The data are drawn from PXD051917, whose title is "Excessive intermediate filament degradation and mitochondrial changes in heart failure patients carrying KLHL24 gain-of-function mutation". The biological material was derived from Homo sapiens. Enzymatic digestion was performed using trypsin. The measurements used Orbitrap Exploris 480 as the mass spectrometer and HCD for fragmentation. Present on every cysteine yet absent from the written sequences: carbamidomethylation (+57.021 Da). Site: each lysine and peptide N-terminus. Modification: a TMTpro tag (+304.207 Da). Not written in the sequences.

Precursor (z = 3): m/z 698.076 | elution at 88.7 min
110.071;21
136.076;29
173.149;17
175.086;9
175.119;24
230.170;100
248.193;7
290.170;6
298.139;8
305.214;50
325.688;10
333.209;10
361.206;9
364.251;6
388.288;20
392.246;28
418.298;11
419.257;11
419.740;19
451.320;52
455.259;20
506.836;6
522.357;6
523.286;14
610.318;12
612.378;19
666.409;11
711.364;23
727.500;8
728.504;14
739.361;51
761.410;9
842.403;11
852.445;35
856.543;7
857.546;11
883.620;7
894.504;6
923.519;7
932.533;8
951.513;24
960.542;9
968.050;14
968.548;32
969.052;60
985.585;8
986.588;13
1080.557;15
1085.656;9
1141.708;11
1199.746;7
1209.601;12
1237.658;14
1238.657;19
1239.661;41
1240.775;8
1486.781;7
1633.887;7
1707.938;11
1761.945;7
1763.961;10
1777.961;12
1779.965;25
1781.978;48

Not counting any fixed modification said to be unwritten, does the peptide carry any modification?
No reportable modification.

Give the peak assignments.
y1 451.320, y2 883.620, y3++ 506.836, y4 1141.708, y5 1240.775, b1 392.246, b2 523.286, b3 610.318, b4 739.361, b5 852.445, b6 951.513, b7 1080.557, b8 1209.601, y5-NH3++ 612.378, a1 364.251, a4 711.364, a6 923.519, cleaved tag 305.214

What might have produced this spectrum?
SMSELVEEKK (prob. 99%)